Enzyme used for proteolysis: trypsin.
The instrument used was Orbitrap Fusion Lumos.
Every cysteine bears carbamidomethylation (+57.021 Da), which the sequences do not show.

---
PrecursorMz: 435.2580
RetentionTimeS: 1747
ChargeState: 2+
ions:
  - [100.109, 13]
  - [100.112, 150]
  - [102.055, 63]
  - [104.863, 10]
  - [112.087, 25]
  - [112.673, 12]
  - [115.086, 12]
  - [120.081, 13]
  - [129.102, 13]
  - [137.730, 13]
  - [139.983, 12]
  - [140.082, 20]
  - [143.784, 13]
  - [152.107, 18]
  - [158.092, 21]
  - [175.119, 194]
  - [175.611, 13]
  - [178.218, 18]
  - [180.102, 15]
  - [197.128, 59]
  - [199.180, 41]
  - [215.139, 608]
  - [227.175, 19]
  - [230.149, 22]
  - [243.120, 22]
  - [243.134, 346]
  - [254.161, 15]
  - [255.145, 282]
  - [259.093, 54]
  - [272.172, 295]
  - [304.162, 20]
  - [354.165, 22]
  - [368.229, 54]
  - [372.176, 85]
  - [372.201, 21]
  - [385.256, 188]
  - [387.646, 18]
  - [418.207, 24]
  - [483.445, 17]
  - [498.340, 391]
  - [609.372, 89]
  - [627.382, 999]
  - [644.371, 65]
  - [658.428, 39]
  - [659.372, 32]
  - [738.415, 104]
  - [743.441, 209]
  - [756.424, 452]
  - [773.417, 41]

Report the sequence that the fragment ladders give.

The neutral mass of the precursor (m/z 435.2580, 2+) is 868.501 Da.

Series: y; read from: C-terminus; start: water plus a proton (19.018):
y1 175.119: +156.101 = R
y3 385.256: +210.137 = a gap, perhaps L/I + P
y4 498.340: +113.084 = L/I
y5 627.382: +129.042 = E
y6 756.424: +129.042 = E
From the last y ion to the whole peptide (MH+): 113.08 = L/I

Take a proton (1.007) as the start and read the b series from the N-terminus:
b2 243.134: +242.127 = a gap, perhaps E + L/I, or K + N
b3 372.176: +129.042 = E

Putting the steps together: LEEL[210.137]R. This is not a full sequence. I and L are not distinguished.

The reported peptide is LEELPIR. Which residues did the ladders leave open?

PI accounts for the 210.137 gap (calc. 210.137).
The whole peptide comes to 868.502 Da, against 868.501 measured.

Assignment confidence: 0.85
Competing matches: LEELIPR 0.15
Fragment matches, assuming the first:
* 102.055 = imm(E)
* 112.087 = imm(R-NH3)
* 158.092 = y1-NH3
* 175.119 = y1
* 215.139 = a2
* 243.134 = b2
* 259.093 = internal EE
* 354.165 = b3-H2O
* 368.229 = y3-NH3
* 372.176 = b3
* 385.256 = y3
* 498.340 = y4
* 609.372 = y5-H2O
* 627.382 = y5
* 738.415 = y6-H2O
* 756.424 = y6